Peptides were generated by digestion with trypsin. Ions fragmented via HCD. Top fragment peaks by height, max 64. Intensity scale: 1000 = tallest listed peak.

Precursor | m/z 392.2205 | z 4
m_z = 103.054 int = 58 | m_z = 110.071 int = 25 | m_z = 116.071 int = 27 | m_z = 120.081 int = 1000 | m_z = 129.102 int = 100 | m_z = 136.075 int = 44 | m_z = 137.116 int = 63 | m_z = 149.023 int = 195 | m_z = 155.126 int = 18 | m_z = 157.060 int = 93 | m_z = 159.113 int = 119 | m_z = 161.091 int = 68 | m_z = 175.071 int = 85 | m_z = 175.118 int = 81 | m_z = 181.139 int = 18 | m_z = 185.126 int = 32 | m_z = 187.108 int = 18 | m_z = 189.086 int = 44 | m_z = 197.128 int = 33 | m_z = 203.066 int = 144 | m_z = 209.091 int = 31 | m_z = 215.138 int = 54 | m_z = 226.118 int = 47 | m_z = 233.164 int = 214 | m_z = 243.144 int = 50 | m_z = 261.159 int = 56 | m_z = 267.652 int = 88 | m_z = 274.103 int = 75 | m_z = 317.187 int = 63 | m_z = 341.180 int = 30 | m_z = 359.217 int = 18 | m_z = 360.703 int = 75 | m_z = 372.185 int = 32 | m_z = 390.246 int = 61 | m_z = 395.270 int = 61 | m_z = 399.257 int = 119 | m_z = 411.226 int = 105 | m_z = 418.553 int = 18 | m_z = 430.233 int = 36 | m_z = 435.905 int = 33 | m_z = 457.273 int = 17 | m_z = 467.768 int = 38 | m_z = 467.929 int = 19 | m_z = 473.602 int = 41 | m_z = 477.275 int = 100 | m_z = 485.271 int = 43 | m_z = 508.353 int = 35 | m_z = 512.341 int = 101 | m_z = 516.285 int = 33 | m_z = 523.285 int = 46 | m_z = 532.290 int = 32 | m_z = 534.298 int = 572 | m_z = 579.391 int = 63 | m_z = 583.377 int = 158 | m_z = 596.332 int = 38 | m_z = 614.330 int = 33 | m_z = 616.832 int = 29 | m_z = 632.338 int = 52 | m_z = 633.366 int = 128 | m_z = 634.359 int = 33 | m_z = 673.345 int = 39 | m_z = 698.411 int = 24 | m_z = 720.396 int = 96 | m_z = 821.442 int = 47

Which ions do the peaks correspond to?
175.118 is y1 | 390.246 is y3 | 477.275 is y4 | 534.298 is y5 | 267.652 is y5++ | 633.366 is y6 | 317.187 is y6++ | 720.396 is y7 | 360.703 is y7++ | 821.442 is y8 | 411.226 is y8++ | 467.768 is y9++ | 532.290 is y10++ | 596.332 is y11++ | 435.905 is y12+++ | 473.602 is y13+++ | 261.159 is b2 | 632.338 is b5 | 516.285 is y5-H2O | 523.285 is y10-H2O++ | 243.144 is b4-H2O++ | 614.330 is b5-H2O | 233.164 is a2 | 157.060 is internal-SS-H2O | 159.113 is internal-SV-CO | 161.091 is internal-TS-CO | 175.071 is internal-SS | 187.108 is internal-SV | 189.086 is internal-TS | 197.128 is internal-IT-H2O | 215.138 is internal-IT | 372.185 is internal-NKE | 485.271 is internal-LNKE | 120.081 is Imm-F

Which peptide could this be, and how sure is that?
FLNKEITSVGSSKR - near certain, 99%